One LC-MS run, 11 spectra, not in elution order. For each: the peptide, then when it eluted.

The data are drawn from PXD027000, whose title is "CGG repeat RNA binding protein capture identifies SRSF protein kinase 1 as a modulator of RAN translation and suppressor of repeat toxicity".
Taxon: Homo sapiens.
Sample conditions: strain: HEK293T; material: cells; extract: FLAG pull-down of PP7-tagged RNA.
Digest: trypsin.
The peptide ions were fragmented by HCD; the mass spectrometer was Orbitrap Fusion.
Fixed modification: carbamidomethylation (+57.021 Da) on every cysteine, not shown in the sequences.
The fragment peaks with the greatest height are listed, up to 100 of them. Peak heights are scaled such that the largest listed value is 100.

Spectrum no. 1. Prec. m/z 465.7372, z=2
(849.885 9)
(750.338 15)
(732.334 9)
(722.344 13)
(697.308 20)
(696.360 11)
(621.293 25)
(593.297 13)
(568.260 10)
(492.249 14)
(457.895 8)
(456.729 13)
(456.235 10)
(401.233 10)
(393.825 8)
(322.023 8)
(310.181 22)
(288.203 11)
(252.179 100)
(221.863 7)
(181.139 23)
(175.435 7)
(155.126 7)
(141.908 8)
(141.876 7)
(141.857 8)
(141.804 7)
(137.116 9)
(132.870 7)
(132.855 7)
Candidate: AR(+6.02)EEEER(+6.02) (very strong)
Ions assigned: 181.139 -> y1 | 310.181 -> y2 | 456.729 -> parent-18^2 | 492.249 -> b4 | 568.260 -> y4 | 593.297 -> a5 | 621.293 -> b5 | 697.308 -> y5 | 722.344 -> a6 | 750.338 -> b6
tR = 20.5 min

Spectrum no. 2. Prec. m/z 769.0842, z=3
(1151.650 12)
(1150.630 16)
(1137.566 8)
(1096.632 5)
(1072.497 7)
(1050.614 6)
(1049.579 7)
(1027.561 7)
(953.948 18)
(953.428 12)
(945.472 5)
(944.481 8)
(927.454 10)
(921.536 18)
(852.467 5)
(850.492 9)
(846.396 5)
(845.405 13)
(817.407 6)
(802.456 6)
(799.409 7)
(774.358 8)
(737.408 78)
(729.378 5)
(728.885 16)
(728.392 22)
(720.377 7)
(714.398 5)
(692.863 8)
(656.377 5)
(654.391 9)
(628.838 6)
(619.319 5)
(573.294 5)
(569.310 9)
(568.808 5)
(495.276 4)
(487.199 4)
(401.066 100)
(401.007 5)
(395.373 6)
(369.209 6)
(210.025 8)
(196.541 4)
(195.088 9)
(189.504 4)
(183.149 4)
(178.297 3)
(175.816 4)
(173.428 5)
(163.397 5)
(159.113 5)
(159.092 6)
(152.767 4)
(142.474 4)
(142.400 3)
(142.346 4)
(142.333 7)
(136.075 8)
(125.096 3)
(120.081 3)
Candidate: HGYEK(+4.03)PTPIQTQAIPAIMSGR(+6.02) (very strong)
Ions assigned: 136.075 -> imm(Y) | 195.088 -> b2 | 369.209 -> y7^2 | 487.199 -> b4 | 569.310 -> y5 | 619.319 -> b5 | 628.838 -> b11^2 | 692.863 -> b12^2 | 720.377 -> y7-17 | 728.392 -> b13^2 | 737.408 -> y7 | 799.409 -> b7-18 | 817.407 -> b7 | 850.492 -> y8 | 921.536 -> y9 | 1027.561 -> b9 | 1049.579 -> y10 | 1150.630 -> y11
tR = 90.2 min

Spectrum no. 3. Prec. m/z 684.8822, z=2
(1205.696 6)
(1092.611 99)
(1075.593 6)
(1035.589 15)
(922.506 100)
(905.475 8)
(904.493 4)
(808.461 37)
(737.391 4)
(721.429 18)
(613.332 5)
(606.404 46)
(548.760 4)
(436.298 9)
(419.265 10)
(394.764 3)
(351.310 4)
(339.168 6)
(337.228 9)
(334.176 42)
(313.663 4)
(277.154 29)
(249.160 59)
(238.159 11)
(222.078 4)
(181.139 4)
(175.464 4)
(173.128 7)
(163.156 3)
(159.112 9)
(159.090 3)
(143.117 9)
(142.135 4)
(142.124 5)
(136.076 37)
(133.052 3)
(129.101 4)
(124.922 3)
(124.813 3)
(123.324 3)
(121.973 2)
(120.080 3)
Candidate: YLGINSDGLVVGR(+6.02) (very strong)
Ions assigned: 136.076 -> imm(Y) | 181.139 -> y1 | 238.159 -> y2 | 249.160 -> a2 | 277.154 -> b2 | 334.176 -> b3 | 337.228 -> y3 | 436.298 -> y4 | 606.404 -> y6 | 721.429 -> y7 | 808.461 -> y8 | 904.493 -> y9-18 | 905.475 -> y9-17 | 922.506 -> y9 | 1035.589 -> y10 | 1075.593 -> y11-17 | 1092.611 -> y11 | 1205.696 -> y12
tR = 114.4 min

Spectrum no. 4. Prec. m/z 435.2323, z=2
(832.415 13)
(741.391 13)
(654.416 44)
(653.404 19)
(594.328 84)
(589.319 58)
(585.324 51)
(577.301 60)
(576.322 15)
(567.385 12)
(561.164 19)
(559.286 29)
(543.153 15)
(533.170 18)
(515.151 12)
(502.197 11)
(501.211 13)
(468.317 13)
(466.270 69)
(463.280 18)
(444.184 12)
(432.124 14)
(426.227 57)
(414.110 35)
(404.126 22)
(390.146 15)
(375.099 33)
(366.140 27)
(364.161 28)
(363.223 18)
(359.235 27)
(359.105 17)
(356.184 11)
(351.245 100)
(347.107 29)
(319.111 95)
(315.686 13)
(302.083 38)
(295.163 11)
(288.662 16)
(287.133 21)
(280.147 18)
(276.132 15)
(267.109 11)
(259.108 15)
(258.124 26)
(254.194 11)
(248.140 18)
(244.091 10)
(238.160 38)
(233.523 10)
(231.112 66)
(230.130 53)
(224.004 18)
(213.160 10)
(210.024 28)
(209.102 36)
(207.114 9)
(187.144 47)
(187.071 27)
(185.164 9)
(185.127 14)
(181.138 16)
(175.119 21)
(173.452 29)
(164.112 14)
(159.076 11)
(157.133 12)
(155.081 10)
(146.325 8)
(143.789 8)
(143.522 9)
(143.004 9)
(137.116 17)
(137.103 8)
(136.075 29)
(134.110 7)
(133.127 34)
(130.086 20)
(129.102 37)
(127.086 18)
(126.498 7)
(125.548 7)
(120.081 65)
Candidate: QFQDLGR(+6.02) (very strong)
Ions assigned: 120.081 -> imm(F) | 164.112 -> y1-17 | 181.138 -> y1 | 238.160 -> y2 | 248.140 -> a2 | 258.124 -> b2-18 | 259.108 -> b2-17 | 276.132 -> b2 | 288.662 -> y5-18^2 | 351.245 -> y3 | 426.227 -> parent-18^2 | 466.270 -> y4 | 501.211 -> b4-18 | 502.197 -> b4-17 | 576.322 -> y5-18 | 577.301 -> y5-17 | 594.328 -> y5 | 741.391 -> y6
tR = 53.9 min

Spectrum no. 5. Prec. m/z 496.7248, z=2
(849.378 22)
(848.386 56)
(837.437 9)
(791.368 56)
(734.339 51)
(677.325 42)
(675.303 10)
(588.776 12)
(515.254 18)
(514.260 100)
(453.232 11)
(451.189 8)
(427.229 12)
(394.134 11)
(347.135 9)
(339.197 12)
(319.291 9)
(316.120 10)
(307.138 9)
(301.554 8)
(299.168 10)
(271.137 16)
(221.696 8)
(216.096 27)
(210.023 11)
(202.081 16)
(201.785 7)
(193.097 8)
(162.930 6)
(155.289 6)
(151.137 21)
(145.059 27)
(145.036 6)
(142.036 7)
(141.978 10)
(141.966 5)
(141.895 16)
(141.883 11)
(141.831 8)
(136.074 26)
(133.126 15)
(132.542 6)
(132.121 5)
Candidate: SGGGGYSQNR(+10.01) (very strong)
Ions assigned: 136.074 -> imm(Y) | 145.059 -> b2 | 202.081 -> b3 | 216.096 -> internal SQ | 299.168 -> y2 | 316.120 -> b5 | 427.229 -> y3 | 514.260 -> y4 | 677.325 -> y5 | 734.339 -> y6 | 791.368 -> y7 | 848.386 -> y8
tR = 25.1 min

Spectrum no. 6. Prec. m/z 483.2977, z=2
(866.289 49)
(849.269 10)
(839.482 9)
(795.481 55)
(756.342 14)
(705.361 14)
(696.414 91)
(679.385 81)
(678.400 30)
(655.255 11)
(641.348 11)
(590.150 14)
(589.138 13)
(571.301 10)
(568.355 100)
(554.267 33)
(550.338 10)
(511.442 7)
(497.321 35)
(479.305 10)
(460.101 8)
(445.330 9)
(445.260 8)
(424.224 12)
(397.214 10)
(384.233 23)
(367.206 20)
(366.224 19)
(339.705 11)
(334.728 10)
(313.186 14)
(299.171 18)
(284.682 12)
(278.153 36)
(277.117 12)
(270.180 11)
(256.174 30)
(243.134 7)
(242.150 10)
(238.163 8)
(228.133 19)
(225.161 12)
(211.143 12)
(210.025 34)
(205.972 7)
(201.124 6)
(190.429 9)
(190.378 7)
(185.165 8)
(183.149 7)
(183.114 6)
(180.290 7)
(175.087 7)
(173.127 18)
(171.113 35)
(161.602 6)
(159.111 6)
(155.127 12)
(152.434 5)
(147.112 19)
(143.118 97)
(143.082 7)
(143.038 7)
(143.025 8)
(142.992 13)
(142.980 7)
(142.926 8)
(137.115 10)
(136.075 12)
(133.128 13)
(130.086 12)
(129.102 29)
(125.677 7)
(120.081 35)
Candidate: GLVQALQTK(+8.01) (very strong)
Ions assigned: 137.115 -> y1-18 | 143.118 -> a2 | 155.127 -> y1 | 171.113 -> b2 | 228.133 -> internal VQ | 238.163 -> y2-18 | 242.150 -> internal LQ | 256.174 -> y2 | 270.180 -> b3 | 284.682 -> y5^2 | 299.171 -> internal VQA | 313.186 -> internal QAL | 339.705 -> y6-18^2 | 366.224 -> y3-18 | 367.206 -> y3-17 | 384.233 -> y3 | 479.305 -> y4-18 | 497.321 -> y4 | 550.338 -> y5-18 | 568.355 -> y5 | 678.400 -> y6-18 | 679.385 -> y6-17 | 696.414 -> y6 | 795.481 -> y7
tR = 71.2 min

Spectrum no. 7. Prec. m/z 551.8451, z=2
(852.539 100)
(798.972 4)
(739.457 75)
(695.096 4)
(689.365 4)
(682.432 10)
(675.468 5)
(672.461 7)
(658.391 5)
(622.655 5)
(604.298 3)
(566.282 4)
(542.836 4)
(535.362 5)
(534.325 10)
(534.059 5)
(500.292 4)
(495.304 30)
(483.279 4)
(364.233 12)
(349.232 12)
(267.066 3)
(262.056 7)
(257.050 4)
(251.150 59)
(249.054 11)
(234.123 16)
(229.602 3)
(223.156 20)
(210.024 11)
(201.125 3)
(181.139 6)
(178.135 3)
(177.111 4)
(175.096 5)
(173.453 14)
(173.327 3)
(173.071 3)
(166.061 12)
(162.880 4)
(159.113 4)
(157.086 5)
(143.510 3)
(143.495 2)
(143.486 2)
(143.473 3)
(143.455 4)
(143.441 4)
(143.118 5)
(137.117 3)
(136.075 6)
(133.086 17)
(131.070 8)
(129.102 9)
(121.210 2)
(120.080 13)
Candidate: LHLGFIQIR(+6.02) (very strong)
Ions assigned: 120.080 -> imm(F) | 181.139 -> y1 | 223.156 -> a2 | 251.150 -> b2 | 364.233 -> b3 | 495.304 -> y8^2 | 535.362 -> y4 | 542.836 -> parent-18^2 | 682.432 -> y5 | 739.457 -> y6 | 852.539 -> y7
tR = 108.0 min

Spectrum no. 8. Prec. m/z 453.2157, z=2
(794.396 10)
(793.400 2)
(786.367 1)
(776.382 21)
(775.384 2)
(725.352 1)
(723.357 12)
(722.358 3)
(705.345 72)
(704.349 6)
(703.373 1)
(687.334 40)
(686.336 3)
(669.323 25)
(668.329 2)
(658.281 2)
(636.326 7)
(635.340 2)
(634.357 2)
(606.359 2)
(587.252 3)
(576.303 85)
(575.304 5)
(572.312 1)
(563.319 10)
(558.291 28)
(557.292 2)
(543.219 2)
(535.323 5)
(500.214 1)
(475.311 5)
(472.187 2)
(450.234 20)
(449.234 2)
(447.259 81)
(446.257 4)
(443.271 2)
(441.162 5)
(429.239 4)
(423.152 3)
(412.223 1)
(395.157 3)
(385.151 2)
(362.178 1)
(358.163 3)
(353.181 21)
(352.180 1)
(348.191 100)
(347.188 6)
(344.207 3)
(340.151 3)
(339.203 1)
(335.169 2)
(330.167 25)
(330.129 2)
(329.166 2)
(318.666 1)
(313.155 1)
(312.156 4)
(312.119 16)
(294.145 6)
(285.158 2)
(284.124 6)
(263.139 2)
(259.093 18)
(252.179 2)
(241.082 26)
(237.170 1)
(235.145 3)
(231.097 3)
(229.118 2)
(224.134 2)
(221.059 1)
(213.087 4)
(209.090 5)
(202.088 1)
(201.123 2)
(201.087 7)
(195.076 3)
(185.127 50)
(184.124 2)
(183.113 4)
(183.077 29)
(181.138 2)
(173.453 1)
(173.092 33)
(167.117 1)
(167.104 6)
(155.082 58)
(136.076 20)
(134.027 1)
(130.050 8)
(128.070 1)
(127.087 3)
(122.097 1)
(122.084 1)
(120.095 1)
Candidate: EAEEVYR(+10.01) (very strong)
Ions assigned: 136.076 -> imm(Y) | 167.117 -> y1-18 | 173.092 -> a2 | 183.077 -> b2-18 | 185.127 -> y1 | 201.087 -> b2 | 201.123 -> internal EV-28 | 229.118 -> internal EV | 231.097 -> internal EE-28 | 235.145 -> internal VY-28 | 241.082 -> internal EE-18 | 259.093 -> internal EE | 263.139 -> internal VY | 312.119 -> b3-18 | 330.129 -> b3 | 340.151 -> internal EEV-18 | 348.191 -> y2 | 358.163 -> internal EEV | 441.162 -> b4-18 | 447.259 -> y3 | 558.291 -> y4-18 | 576.303 -> y4 | 687.334 -> y5-18 | 705.345 -> y5 | 776.382 -> y6
tR = 39.2 min

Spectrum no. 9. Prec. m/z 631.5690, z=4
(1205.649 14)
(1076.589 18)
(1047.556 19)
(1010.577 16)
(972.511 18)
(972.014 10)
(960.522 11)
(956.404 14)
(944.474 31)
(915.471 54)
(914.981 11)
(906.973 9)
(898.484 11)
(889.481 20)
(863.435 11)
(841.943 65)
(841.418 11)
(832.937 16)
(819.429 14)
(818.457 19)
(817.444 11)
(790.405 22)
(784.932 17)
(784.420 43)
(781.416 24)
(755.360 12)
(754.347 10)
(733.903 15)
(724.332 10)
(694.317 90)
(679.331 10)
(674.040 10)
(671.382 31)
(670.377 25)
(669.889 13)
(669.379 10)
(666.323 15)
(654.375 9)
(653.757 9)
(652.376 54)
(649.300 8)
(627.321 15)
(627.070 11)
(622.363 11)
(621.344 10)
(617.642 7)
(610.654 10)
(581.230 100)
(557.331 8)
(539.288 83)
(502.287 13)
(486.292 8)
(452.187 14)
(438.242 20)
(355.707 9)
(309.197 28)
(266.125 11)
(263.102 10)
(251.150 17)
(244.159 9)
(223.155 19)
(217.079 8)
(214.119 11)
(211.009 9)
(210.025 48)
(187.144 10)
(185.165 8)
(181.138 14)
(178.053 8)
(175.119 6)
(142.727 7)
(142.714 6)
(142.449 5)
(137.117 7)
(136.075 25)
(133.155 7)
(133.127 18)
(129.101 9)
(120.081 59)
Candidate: HQEGEIFDTEK(+4.03)EK(+4.03)YEITEQR(+6.02) (very strong)
Ions assigned: 120.081 -> imm(F) | 136.075 -> imm(Y) | 181.138 -> y1 | 263.102 -> internal FD | 266.125 -> b2 | 309.197 -> y2 | 438.242 -> y3 | 452.187 -> b4 | 539.288 -> y4 | 581.230 -> b5 | 610.654 -> y14^3 | 627.070 -> parent-18^4 | 627.321 -> parent-17^4 | 652.376 -> y5 | 666.323 -> a6 | 669.379 -> y10^2 | 694.317 -> b6 | 724.332 -> b12^2 | 733.903 -> y11^2 | 781.416 -> y6 | 784.420 -> y12^2 | 790.405 -> b13^2 | 832.937 -> y13-18^2 | 841.943 -> y13^2 | 906.973 -> y14-17^2 | 915.471 -> y14^2 | 944.474 -> y7 | 956.404 -> b8 | 972.014 -> y15^2 | 972.511 -> y15^2 M+1 | 1076.589 -> y8 | 1205.649 -> y9
tR = 73.1 min

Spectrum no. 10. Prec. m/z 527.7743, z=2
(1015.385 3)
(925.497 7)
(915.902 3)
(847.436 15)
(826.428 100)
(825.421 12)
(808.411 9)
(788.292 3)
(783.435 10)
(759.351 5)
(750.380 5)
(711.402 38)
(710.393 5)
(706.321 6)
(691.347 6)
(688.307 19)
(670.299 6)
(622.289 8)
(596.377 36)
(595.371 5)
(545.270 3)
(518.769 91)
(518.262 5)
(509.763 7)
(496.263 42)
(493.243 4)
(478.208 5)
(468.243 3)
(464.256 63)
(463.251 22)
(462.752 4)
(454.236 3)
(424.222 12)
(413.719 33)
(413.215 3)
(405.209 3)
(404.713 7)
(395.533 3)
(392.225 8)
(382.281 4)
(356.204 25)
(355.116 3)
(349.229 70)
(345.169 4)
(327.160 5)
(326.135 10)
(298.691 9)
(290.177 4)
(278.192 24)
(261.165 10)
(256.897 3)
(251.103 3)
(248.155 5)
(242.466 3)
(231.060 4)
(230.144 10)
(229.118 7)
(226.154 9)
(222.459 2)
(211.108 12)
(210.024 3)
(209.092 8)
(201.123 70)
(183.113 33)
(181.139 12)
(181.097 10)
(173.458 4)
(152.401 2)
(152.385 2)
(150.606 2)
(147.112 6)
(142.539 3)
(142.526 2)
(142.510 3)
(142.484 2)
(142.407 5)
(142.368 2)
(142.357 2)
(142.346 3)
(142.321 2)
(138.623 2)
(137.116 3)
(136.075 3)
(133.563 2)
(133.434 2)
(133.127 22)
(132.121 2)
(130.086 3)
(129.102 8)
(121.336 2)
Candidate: EVDDK(+4.03)DAPR(+6.02) (very strong)
Ions assigned: 181.139 -> y1 | 201.123 -> a2 | 211.108 -> b2-18 | 229.118 -> b2 | 231.060 -> internal DD | 248.155 -> internal DK(+4.03) | 261.165 -> y2-17 | 278.192 -> y2 | 290.177 -> y5-17^2 | 298.691 -> y5^2 | 326.135 -> b3-18 | 349.229 -> y3 | 356.204 -> y6^2 | 404.713 -> y7-18^2 | 405.209 -> y7-17^2 | 413.719 -> y7^2 | 463.251 -> y8^2 | 464.256 -> y4 | 478.208 -> internal DDK(+4.03)D | 518.769 -> parent-18^2 | 596.377 -> y5 | 688.307 -> b6-18 | 706.321 -> b6 | 711.402 -> y6 | 759.351 -> b7-18 | 808.411 -> y7-18 | 826.428 -> y7 | 925.497 -> y8
tR = 28.5 min

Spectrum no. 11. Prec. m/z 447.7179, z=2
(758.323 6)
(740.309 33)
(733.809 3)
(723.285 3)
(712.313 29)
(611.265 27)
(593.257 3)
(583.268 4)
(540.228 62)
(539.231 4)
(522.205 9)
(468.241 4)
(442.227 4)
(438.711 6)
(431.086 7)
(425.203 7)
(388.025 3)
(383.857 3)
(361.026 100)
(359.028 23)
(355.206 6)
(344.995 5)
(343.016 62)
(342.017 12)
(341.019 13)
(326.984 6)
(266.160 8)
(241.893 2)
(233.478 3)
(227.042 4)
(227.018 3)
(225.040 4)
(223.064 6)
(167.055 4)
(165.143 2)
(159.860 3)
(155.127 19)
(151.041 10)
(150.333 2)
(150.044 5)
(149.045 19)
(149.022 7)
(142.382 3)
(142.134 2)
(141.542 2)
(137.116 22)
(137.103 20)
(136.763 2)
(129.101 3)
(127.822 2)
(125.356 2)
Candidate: R(+10.01)EEDAEK(+8.01) (strong)
Ions assigned: 137.116 -> y1-18 | 155.127 -> y1 | 266.160 -> y2-18 | 355.206 -> y3 | 425.203 -> b3 | 438.711 -> parent-18^2 | 540.228 -> b4 | 583.268 -> a5 | 593.257 -> b5-18 | 611.265 -> b5 | 712.313 -> a6 | 723.285 -> b6-17 | 740.309 -> b6
tR = 19.3 min